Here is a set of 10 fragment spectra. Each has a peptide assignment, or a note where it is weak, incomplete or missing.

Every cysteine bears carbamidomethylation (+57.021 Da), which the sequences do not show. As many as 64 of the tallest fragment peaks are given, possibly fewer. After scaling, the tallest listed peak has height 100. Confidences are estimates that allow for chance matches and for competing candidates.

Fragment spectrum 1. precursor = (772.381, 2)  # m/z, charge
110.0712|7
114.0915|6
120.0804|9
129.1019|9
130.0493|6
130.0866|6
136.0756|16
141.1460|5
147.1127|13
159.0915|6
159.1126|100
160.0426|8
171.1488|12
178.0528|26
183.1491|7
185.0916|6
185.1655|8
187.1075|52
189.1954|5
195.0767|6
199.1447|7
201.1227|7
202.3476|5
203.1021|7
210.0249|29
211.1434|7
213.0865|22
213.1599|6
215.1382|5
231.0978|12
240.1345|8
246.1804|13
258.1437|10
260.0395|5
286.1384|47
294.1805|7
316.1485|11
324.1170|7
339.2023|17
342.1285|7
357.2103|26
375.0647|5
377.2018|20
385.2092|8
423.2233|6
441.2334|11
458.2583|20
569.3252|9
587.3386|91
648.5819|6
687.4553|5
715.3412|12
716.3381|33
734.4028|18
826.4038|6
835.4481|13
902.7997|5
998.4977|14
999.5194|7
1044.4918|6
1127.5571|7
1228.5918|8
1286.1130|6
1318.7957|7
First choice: SVETEYTFPLTEK, probability 99%
PTMs: none
Calculated monoisotopic mass: 1542.7454 Da
Source protein: Large ribosomal subunit protein uL10 (Rplp0, P14869)
Observed mass: 1542.747 Da
Specificity: one end was not made by the enzyme
Labelled peaks: 120.0804 [Imm-F], 129.1019 [y1-H2O+], 130.0866 [y1-NH3+], 136.0756 [Imm-Y], 147.1127 [y1+], 159.1126 [a2+], 183.1491 [internal PL-CO], 187.1075 [b2+], 203.1021 [internal ET-CO], 211.1434 [internal PL], 213.0865 [internal ET-H2O], 215.1382 [internal LT], 231.0978 [internal ET], 258.1437 [y2-H2O+], 316.1485 [b3+], 377.2018 [y3+], 441.2334 [internal PLTE], 569.3252 [y5-H2O+], 587.3386 [y5+], 734.4028 [y6+], 835.4481 [y7+], 1127.5571 [y9+], 1228.5918 [y10+]

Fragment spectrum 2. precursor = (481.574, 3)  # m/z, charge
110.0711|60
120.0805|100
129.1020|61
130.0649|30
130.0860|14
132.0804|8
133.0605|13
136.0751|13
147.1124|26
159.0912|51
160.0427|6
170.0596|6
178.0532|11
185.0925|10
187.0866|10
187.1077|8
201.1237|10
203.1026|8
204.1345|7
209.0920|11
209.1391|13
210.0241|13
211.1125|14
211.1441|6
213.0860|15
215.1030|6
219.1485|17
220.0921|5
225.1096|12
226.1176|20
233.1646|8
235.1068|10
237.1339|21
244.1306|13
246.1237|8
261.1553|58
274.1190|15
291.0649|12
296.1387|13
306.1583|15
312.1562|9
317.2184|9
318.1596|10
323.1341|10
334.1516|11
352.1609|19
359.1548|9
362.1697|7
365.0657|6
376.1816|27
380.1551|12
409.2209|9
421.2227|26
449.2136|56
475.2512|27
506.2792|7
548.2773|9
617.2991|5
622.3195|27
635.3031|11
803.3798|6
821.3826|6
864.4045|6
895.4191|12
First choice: PDVHVSWFVDNK, probability 99%
PTMs: none
Calculated monoisotopic mass: 1441.6990 Da
Observed mass: 1441.700 Da
Specificity: one end was not made by the enzyme
Labelled peaks: 110.0711 [Imm-H], 120.0805 [Imm-F], 129.1020 [y1-H2O+], 130.0860 [y1-NH3+], 147.1124 [y1+], 159.0912 [Imm-W], 185.0925 [a2+], 187.1077 [internal VS], 209.1391 [internal VH-CO], 213.0860 [b2+], 215.1030 [internal DV], 225.1096 [b4++], 237.1339 [internal VH], 244.1306 [y2-NH3+], 246.1237 [internal SW-CO], 261.1553 [y2+], 274.1190 [internal SW], 306.1583 [internal WF-CO], 312.1562 [b3+], 318.1596 [b6++], 334.1516 [internal WF], 352.1609 [internal DVH], 359.1548 [y3-NH3+], 362.1697 [internal FVD], 376.1816 [y3+], 449.2136 [b4+], 475.2512 [y4+], 548.2773 [b5+], 617.2991 [b6-H2O+], 622.3195 [y5+], 635.3031 [b6+], 803.3798 [b7-H2O+], 821.3826 [b7+], 895.4191 [y7+]

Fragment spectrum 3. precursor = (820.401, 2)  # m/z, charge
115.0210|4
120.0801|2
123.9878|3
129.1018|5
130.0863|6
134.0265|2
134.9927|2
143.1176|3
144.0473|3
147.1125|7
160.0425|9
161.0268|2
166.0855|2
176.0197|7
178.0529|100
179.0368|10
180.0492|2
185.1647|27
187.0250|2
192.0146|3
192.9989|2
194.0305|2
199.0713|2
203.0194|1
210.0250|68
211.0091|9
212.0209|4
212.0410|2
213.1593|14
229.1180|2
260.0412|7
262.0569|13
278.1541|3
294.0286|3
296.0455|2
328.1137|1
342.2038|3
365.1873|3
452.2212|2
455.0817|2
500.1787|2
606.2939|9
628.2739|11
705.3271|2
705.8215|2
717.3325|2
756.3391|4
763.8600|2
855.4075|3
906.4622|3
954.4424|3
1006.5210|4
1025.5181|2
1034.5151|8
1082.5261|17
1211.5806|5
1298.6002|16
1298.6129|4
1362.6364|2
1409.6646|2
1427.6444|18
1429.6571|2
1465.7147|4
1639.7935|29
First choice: no peptide assigned
Observed mass: 1638.787 Da

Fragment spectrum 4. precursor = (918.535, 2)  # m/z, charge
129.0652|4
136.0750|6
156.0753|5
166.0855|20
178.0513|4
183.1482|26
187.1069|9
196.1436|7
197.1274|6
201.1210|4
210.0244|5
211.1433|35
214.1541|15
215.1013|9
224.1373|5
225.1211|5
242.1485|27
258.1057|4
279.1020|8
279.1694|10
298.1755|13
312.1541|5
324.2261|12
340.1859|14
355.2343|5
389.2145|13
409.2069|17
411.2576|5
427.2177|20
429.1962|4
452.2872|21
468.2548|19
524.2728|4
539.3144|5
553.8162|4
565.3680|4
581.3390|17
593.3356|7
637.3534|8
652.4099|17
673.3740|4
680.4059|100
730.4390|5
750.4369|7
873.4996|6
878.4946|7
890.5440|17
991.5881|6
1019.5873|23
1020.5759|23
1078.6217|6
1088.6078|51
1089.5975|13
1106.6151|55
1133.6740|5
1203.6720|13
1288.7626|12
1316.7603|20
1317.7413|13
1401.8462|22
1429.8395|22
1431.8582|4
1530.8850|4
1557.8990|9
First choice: RPVDLVPLESPLIQIF, probability 99%
PTMs: none
Calculated monoisotopic mass: 1835.0557 Da
Source protein: Ankyrin repeat and SOCS box protein 9 (Asb9, Q91ZT8)
Observed mass: 1835.055 Da
Specificity: one end was not made by the enzyme
Labelled peaks: 166.0855 [y1+], 183.1482 [internal PL-CO], 187.1069 [internal VD-CO], 197.1274 [internal PV], 211.1433 [internal PL], 214.1541 [internal IQ-CO], 215.1013 [internal VD], 242.1485 [internal IQ], 279.1694 [y2+], 298.1755 [internal SPL], 312.1541 [internal PVD], 324.2261 [internal PLI], 340.1859 [internal PLE], 355.2343 [internal LIQ], 389.2145 [y3-H2O+], 411.2576 [internal SPLI], 427.2177 [internal PLES], 452.2872 [internal PLIQ], 468.2548 [b4+], 524.2728 [internal PLESP], 553.8162 [b10++], 565.3680 [internal PLIQI], 581.3390 [b5+], 593.3356 [b11-H2O++], 637.3534 [internal PLESPL], 652.4099 [a6+], 680.4059 [b6+], 890.5440 [b8+], 991.5881 [a9+], 1019.5873 [b9+], 1078.6217 [a10+], 1088.6078 [b10-H2O+], 1089.5975 [b10-NH3+], 1106.6151 [b10+], 1203.6720 [b11+], 1288.7626 [a12+], 1316.7603 [b12+], 1401.8462 [a13+], 1429.8395 [b13+], 1557.8990 [b14+]

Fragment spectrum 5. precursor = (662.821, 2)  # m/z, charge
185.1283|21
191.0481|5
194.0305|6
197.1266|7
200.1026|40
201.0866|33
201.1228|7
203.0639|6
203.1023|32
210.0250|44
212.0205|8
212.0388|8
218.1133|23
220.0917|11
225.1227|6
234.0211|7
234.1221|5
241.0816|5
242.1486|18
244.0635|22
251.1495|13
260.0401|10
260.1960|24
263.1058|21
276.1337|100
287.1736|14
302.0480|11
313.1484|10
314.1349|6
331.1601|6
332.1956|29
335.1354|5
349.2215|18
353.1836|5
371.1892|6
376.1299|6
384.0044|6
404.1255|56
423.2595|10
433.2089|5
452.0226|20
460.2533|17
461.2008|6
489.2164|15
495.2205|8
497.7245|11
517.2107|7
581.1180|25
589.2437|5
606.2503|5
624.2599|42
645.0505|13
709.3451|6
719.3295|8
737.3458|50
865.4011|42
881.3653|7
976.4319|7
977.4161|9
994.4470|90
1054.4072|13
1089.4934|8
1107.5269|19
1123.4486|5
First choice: LHDEEIQELQA, probability 99%
PTMs: none
Calculated monoisotopic mass: 1323.6307 Da
Source protein: Vimentin (Vim, P20152)
Observed mass: 1323.627 Da
Specificity: one end was not made by the enzyme
Labelled peaks: 200.1026 [y2-H2O+], 201.0866 [y2-NH3+], 218.1133 [y2+], 251.1495 [b2+], 353.1836 [internal EIQ-H2O], 371.1892 [internal EIQ], 433.2089 [b7++], 489.2164 [b8-NH3++], 495.2205 [b4+], 497.7245 [b8++], 606.2503 [b5-H2O+], 624.2599 [b5+], 709.3451 [a6+], 719.3295 [b6-H2O+], 737.3458 [b6+], 865.4011 [b7+], 976.4319 [b8-H2O+], 977.4161 [b8-NH3+], 994.4470 [b8+], 1107.5269 [b9+]

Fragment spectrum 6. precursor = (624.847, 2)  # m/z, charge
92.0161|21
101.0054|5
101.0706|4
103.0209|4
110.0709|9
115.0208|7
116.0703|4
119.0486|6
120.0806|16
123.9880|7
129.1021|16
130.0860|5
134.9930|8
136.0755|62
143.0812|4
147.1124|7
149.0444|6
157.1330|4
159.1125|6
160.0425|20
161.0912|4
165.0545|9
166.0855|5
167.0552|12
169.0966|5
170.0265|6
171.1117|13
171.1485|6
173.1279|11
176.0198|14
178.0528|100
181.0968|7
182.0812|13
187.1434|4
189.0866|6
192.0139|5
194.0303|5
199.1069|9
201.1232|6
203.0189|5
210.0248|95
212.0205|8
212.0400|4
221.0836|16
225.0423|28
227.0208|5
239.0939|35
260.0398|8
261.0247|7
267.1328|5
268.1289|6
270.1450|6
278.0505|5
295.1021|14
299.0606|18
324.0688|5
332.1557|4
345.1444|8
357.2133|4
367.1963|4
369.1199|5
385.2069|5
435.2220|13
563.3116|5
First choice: STPTSVIKPATF, probability 45%
Observed mass: 1247.679 Da
Labelled peaks: 120.0806 [Imm-F], 161.0912 [a2+], 166.0855 [y1+], 189.0866 [b2+], 267.1328 [y2+], 268.1289 [b3-H2O+], 435.2220 [y4+], 563.3116 [y5+]

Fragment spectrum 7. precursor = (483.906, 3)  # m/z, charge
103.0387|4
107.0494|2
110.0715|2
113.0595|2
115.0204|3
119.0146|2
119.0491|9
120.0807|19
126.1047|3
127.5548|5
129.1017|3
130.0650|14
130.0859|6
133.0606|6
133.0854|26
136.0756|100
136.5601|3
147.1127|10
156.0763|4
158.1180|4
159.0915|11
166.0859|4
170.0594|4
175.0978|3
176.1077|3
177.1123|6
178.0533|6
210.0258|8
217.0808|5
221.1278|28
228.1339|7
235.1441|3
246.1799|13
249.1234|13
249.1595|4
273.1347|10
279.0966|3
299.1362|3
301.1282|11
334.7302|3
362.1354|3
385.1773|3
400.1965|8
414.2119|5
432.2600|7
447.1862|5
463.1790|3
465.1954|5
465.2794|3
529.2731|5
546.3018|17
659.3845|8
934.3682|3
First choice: TFTDYYINWVK, probability 99%
PTMs: none
Calculated monoisotopic mass: 1448.6976 Da
Observed mass: 1448.696 Da
Specificity: one end was not made by the enzyme
Labelled peaks: 120.0807 [Imm-F], 129.1017 [y1-H2O+], 130.0859 [y1-NH3+], 136.0756 [Imm-Y], 147.1127 [y1+], 159.0915 [Imm-W], 217.0808 [internal TD], 221.1278 [a2+], 228.1339 [internal IN], 246.1799 [y2+], 249.1234 [b2+], 273.1347 [internal NW-CO], 279.0966 [internal DY], 301.1282 [internal NW], 400.1965 [internal NWV], 414.2119 [internal INW], 432.2600 [y3+], 447.1862 [b4-H2O+], 465.1954 [b4+], 529.2731 [y4-NH3+], 546.3018 [y4+], 659.3845 [y5+]

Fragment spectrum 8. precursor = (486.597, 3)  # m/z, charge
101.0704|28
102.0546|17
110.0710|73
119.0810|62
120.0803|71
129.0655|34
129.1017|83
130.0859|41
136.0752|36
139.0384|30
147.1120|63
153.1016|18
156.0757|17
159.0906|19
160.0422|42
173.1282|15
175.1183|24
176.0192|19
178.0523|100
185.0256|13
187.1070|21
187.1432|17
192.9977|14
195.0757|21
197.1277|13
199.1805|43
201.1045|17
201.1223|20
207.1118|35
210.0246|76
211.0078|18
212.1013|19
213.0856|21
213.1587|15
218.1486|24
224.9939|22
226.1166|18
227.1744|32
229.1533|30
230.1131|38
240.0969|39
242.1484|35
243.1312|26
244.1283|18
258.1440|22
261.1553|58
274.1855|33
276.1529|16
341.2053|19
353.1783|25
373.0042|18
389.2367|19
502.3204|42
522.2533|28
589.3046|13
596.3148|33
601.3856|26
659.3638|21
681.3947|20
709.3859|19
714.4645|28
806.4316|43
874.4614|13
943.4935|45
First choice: TQTAIHFAEQLAK, probability 99%
PTMs: none
Calculated monoisotopic mass: 1456.7674 Da
Source protein: RNA 3'-terminal phosphate cyclase (RtcA, Q9D7H3)
Observed mass: 1456.769 Da
Specificity: one end was not made by the enzyme
Labelled peaks: 101.0704 [Imm-Q], 102.0546 [Imm-E], 110.0710 [Imm-H], 120.0803 [Imm-F], 129.1017 [y1-H2O+], 130.0859 [y1-NH3+], 147.1120 [y1+], 201.1223 [y2-NH3+], 212.1013 [b2-H2O+], 213.0856 [b2-NH3+], 218.1486 [y2+], 230.1131 [b2+], 659.3638 [y6+], 806.4316 [y7+], 943.4935 [y8+]

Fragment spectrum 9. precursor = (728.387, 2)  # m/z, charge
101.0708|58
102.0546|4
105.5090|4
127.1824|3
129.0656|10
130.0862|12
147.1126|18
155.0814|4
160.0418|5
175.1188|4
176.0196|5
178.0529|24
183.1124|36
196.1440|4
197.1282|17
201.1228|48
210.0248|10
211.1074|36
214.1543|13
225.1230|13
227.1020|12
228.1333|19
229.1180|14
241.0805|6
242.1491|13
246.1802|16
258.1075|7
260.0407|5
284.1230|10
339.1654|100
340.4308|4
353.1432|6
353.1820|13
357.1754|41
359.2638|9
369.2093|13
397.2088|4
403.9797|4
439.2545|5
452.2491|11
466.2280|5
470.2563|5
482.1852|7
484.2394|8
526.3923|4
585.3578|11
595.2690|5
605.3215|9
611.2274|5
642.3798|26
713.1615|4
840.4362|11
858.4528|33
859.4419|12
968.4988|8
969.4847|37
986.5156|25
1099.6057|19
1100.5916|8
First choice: EVQLQESGPELVK, probability 99%
PTMs: none
Calculated monoisotopic mass: 1454.7617 Da
Source protein: Anti-V3 immunglobulin heavy chain (A0A978W7D6)
Observed mass: 1454.759 Da
Labelled peaks: 101.0708 [Imm-Q], 102.0546 [a1+], 130.0862 [y1-NH3+], 147.1126 [y1+], 155.0814 [internal GP], 201.1228 [a2+], 211.1074 [b2-H2O+], 214.1543 [internal QL-CO], 227.1020 [internal PE], 228.1333 [internal VQ], 229.1180 [b2+], 242.1491 [internal QL], 246.1802 [y2+], 258.1075 [internal QE], 284.1230 [internal GPE], 339.1654 [b3-H2O+], 357.1754 [b3+], 359.2638 [y3+], 397.2088 [internal GPEL], 439.2545 [internal PELV], 452.2491 [b4-H2O+], 470.2563 [b4+], 585.3578 [y5+], 605.3215 [y11-H2O++], 642.3798 [y6+], 840.4362 [y8-H2O+], 858.4528 [y8+], 968.4988 [y9-H2O+], 969.4847 [y9-NH3+], 986.5156 [y9+]

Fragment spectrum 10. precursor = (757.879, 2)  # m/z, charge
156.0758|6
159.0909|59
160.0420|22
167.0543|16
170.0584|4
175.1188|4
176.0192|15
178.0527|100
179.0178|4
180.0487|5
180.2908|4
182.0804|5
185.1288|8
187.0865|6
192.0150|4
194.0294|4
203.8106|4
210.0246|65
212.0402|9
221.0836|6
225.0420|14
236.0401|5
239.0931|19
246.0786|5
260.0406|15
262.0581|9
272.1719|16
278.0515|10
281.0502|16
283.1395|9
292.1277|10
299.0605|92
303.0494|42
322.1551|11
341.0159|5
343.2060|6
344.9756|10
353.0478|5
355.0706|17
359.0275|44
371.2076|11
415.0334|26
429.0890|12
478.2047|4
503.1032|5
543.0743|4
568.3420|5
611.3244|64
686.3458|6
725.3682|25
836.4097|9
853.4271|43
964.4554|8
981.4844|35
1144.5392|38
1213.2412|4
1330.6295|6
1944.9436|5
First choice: LAWYQQNPGNAPR, probability 75%
Observed mass: 1513.743 Da
Labelled peaks: 159.0909 [Imm-W], 175.1188 [y1+], 185.1288 [b2+], 272.1719 [y2+], 283.1395 [internal NAP], 343.2060 [y3+], 371.2076 [b3+], 478.2047 [internal WYQ], 611.3244 [y6+], 725.3682 [y7+], 853.4271 [y8+], 964.4554 [y9-NH3+], 981.4844 [y9+], 1144.5392 [y10+], 1330.6295 [y11+]

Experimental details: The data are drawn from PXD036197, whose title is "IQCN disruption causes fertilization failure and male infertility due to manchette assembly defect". Sample species: Mus musculus. The peptides come from proteins digested with trypsin. Acquisition instrument: Q Exactive HF. Multiply charged fragments may be listed at their singly charged m/z, since the data were charge-deconvoluted.